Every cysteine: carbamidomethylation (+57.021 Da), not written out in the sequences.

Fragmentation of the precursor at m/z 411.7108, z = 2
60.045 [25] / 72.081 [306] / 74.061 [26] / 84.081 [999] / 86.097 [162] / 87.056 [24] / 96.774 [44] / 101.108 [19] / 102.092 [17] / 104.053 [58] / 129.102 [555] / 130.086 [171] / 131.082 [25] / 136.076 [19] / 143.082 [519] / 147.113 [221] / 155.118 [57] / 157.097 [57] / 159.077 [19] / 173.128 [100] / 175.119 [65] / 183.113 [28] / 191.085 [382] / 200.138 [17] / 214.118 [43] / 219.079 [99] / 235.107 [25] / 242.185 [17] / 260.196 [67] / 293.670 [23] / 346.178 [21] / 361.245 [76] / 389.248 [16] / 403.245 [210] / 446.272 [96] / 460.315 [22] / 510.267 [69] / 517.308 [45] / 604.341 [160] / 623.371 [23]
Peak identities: a1 (60.045), imm(T) (74.061), imm(L/I) (86.097), imm(M) (104.053), y1 (175.119), a2 (191.085), b2 (219.079), y6-H2O++ (293.670), y3 (389.248), y4 (446.272), y5 (517.308), y6 (604.341)
Suggested sequence: SMSAGLTR (confident, 99%)
Molecular formula: C32H59N11O12S
Calculated mass: 821.4065 Da
Mass error: +0.6 ppm
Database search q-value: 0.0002
Protein: AMP nucleosidase (amn, P0AE13)
Observed mass: 821.407 Da
Stretches of unproven order: S1-M2, L6-T7

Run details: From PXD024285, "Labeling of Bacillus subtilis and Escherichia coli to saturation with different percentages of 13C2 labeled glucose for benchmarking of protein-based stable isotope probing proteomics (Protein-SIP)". The study's record names Escherichia coli and Bacillus subtilis subsp. subtilis 6051-HGW. Sample conditions: strain: K12; material: cells; medium: M9 minimal medium with glucose; treatment: glucose-2-13C labeling; dose: 0% 13C2 glucose (natural abundance). Protease used: trypsin. Instrument: Q Exactive Plus (fragmentation by HCD).